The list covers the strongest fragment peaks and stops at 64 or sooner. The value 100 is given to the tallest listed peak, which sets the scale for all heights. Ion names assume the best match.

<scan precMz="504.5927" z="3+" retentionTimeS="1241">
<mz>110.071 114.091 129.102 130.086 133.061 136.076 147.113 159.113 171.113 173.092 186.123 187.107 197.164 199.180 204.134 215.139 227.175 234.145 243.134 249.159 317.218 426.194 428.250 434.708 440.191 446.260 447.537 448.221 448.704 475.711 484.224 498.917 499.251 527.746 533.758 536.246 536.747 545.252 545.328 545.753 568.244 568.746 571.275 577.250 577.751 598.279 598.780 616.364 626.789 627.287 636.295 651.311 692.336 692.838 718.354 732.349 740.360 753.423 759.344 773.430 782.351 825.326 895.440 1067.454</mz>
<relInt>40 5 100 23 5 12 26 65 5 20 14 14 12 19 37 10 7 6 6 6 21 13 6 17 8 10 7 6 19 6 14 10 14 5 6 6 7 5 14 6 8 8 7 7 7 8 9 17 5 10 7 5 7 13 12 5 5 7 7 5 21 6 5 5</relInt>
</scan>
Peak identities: 129.102 [y1-18], 159.113 [y3^2], 110.071 [Imm-H], 204.134 [y2], 147.113 [y1], 130.086 [y1-17], 317.218 [y3], 448.704 [b7^2], 616.364 [y6], 484.224 [b8^2], 545.328 [y5], 187.107 [y2-17], 186.123 [y2-18], 499.251 [p-17^3 iso1], 215.139 [int(LE-28)], 446.260 [y4], 627.287 [b5-18], 498.917 [p-17^3], 598.780 [b10^2 iso1], 598.279 [b10^2], 440.191 [b7-17^2], 571.275 [y10^2], 692.336 [y12^2], 759.344 [b6], 753.423 [y7], 428.250 [y4-18], 533.758 [b9^2], 243.134 [int(LE)], 475.711 [b8-17^2], 626.789 [y11-18^2], 171.113 [int(AV)]
Proposed sequence: KLENC(cam)NHAVELGK
Confidence in the match: 99%
Modifications: carbamidomethylation on C5
Bonds covered: 9 of 12
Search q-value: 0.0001
Stretches of unproven order: L2-E3, N4-N6

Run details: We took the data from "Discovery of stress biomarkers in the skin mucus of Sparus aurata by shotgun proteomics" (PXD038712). Species of origin: Sparus aurata. Proteins were subjected to digestion with trypsin. For these measurements the instrument was Q Exactive.